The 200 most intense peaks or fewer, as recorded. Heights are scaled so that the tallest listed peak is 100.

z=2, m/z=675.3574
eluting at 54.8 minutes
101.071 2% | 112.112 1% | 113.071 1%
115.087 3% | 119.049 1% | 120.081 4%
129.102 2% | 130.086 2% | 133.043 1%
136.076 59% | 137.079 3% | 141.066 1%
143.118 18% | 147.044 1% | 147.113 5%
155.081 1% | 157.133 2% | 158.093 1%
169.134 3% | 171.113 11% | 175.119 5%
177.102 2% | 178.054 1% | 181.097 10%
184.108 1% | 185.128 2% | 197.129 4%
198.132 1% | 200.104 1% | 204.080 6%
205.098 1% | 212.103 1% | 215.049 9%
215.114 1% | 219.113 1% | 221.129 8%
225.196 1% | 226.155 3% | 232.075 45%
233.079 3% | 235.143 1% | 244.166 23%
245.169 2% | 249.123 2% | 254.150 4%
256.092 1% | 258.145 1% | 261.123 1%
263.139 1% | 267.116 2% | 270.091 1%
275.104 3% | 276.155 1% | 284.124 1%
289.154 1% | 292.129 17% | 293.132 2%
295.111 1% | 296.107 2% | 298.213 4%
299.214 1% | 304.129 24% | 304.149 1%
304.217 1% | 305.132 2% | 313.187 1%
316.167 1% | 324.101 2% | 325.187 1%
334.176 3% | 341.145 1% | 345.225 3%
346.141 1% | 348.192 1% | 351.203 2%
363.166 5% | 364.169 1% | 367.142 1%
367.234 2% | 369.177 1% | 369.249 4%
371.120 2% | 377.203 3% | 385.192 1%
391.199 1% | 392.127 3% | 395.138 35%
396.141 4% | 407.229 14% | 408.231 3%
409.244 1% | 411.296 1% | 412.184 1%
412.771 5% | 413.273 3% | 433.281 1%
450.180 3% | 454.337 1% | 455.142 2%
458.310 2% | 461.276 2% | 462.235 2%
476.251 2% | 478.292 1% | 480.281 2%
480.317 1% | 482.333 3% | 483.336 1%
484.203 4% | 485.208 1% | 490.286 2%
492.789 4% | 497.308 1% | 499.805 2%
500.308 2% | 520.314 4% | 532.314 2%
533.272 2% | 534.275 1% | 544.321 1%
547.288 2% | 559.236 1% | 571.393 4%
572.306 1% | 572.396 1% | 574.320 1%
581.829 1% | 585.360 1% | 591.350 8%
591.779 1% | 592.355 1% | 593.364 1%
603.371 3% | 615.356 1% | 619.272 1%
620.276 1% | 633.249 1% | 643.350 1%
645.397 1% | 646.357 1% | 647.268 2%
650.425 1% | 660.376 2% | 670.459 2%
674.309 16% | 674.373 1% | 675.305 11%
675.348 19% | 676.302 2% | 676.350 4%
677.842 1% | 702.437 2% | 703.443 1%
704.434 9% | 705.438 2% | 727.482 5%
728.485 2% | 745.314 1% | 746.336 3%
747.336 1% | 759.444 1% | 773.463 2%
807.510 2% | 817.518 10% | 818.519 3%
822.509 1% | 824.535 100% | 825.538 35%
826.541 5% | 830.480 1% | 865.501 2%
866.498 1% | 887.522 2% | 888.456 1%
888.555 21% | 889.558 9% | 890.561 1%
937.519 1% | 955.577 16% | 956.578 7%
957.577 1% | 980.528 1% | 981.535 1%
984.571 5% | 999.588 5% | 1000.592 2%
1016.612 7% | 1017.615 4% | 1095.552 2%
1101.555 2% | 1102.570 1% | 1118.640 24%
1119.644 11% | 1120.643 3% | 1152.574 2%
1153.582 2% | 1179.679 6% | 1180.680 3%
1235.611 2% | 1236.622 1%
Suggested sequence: AC[Carbamidomethyl]YMPGVLLGIR
P(correct): 0.99
Molecular formula: C60H100N16O15S2
Calculated monoisotopic mass: 1348.6995 Da
Precursor error: +0.5 ppm
Intensity explained: 47%
Backbone bonds with an ion: 9 of 11
Observed mass: 1348.700 Da
Order not fixed by the main ion series: A1-C2, G10-I11
Matched peaks:
- 175.119: y1
- 345.225: y3
- 458.310: y4
- 571.393: y5
- 670.459: y6
- 727.482: y7
- 824.535: y8
- 412.771: y8++
- 955.577: y9
- 478.292: y9++
- 1118.640: y10
- 232.075: b2
- 395.138: b3
- 158.093: y1-NH3
- 807.510: y8-NH3
- 204.080: a2
- 367.142: a3
- 155.081: int PG
- 254.150: int PGV
- 267.116: int YM-CO
- 295.111: int YM
- 296.107: int C[Carbamidomethyl]Y-CO
- 324.101: int C[Carbamidomethyl]Y
- 367.234: int PGVL
- 385.192: int MPGV
- 455.142: int C[Carbamidomethyl]YM
- 480.317: int PGVLL
- 133.043: C(cam) immonium
- 136.076: Y immonium
- 137.079: Y immonium 13C
- 233.079: b2 13C
- 396.141: b3 13C
- 413.273: y8++ 13C
- 572.396: y5 13C
- 728.485: y7 13C
- 825.538: y8 13C
- 826.541: y8 13C2
- 956.578: y9 13C
- 957.577: y9 13C2
- 1119.644: y10 13C
- 1120.643: y10 13C2
Likely also present: AVYQALLAIYPK, 2+, precursor 675.39. Ions: y1 147.113, b2 171.113, y2 244.166, b3 334.176, y3 407.229, b4 462.235, y4 520.314, b5 533.272, y5 591.350, b6 646.357, y6 704.434, b7 759.444, y7 817.518, b8 830.480, y8 888.555, y9 1016.612, y10 1179.679

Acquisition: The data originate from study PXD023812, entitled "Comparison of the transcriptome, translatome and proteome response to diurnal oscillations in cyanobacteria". Derived from Synechocystis sp. PCC 6803 substr. GT-I. The proteins were cleaved with trypsin. Spectra from Q Exactive HF, fragmentation method HCD.